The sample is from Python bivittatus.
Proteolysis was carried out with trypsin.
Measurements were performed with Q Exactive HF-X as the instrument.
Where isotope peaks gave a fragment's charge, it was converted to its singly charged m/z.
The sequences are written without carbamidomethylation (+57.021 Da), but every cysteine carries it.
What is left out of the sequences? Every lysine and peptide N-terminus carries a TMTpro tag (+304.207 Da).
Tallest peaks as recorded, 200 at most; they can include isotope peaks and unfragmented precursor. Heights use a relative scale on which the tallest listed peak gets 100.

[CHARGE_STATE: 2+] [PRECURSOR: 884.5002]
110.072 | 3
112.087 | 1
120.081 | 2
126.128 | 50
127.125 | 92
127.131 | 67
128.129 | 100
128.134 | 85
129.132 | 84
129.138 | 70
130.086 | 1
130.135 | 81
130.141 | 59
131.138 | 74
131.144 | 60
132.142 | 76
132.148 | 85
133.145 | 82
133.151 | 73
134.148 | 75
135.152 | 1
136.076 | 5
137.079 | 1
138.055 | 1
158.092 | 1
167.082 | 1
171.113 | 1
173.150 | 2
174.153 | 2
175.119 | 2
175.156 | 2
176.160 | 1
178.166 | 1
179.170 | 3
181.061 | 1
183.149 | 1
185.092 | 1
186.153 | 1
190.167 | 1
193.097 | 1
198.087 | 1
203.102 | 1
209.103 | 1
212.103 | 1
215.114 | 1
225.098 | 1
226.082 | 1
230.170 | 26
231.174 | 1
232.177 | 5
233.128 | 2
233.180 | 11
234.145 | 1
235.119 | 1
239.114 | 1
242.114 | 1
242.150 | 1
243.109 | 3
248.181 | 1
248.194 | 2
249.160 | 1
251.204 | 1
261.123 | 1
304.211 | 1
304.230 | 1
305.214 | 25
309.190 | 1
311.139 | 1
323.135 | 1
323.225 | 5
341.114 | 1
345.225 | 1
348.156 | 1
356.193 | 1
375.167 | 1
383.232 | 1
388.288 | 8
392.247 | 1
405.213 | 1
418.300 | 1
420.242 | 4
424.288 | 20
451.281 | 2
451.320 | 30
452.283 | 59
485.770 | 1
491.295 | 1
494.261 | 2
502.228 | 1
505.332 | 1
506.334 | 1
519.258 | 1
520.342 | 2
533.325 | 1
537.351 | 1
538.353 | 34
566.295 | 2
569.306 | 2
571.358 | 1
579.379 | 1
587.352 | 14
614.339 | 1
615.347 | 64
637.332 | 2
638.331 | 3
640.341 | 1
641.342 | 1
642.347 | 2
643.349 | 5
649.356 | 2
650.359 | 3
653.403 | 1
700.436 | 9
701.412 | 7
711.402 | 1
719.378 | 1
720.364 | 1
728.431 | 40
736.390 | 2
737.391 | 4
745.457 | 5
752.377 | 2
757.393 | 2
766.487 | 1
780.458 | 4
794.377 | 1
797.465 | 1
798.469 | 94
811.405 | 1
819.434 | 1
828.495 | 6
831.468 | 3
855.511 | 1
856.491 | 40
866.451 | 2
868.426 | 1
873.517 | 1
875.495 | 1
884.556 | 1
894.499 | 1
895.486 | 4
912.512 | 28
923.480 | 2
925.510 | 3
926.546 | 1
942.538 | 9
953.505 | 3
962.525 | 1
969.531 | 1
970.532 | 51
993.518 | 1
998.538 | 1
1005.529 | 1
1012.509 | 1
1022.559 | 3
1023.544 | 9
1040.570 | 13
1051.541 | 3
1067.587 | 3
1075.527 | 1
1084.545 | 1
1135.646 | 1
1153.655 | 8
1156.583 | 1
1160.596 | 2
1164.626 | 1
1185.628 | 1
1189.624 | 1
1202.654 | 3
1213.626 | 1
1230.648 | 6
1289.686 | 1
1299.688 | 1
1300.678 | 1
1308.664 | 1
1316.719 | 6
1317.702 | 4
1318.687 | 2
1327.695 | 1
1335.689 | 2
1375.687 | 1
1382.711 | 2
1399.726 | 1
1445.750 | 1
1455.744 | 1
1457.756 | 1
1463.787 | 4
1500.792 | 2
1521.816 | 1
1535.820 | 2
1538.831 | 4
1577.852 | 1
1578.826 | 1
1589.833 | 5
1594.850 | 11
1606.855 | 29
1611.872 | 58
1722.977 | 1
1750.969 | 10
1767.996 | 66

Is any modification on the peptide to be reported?
None to report.

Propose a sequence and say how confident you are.
FYIQNPYSK
Estimated probability: 0.99

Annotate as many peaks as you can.
  128.129 reporter ion
  798.469 y(4)
  127.125 reporter ion
  128.134 reporter ion
  132.148 reporter ion
  129.132 reporter ion
  133.145 reporter ion
  130.135 reporter ion
  132.142 reporter ion
  134.148 reporter ion
  131.138 reporter ion
  133.151 reporter ion
  129.138 reporter ion
  127.131 reporter ion
  1767.996 precursor
  615.347 b(2)
  131.144 reporter ion
  452.283 b(1)
  130.141 reporter ion
  970.532 b(5)
  126.128 reporter ion
  728.431 b(3)
  856.491 b(4)
  538.353 y(2)
  451.320 y(1)
  912.512 y(5)
  305.214 tag ion
  424.288 a(1)
  587.352 a(2)
  1040.570 y(6)
  700.436 a(3)
  1023.544 y(6)-NH3
  942.538 a(5)
  1153.655 y(7)
  701.412 y(3)
  1316.719 y(8)
  828.495 a(4)
  1230.648 b(7)
  136.076 imm. Y
  895.486 y(5)-NH3
  780.458 y(4)-H2O
  1202.654 a(7)
  1067.587 b(6)
  953.505 b(5)-NH3
  1022.559 y(6)-H2O
  243.109 int(QN)
  520.342 y(2)-H2O
  233.128 int(PY-CO)
  120.081 imm. F
  1213.626 b(7)-NH3
  875.495 precursor-H2O++
  348.156 int(PYS)
  894.499 y(5)-H2O
  261.123 int(PY)
  356.193 int(IQN)
  242.150 int(IQ)
  405.213 int(YIQ)
  519.258 int(YIQN)
  375.167 int(NPY)
  212.103 int(NP)
  135.152 reporter ion
  1135.646 y(7)-H2O
  215.114 int(QN-CO)
  137.079 imm. Y isotope

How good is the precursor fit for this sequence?
The theoretical value, m/z 884.4999, yields a relative error of +0.3 ppm.

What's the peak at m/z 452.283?
The peak at m/z 452.283 belongs to b(1), i.e. the first residue (F), charge 1+.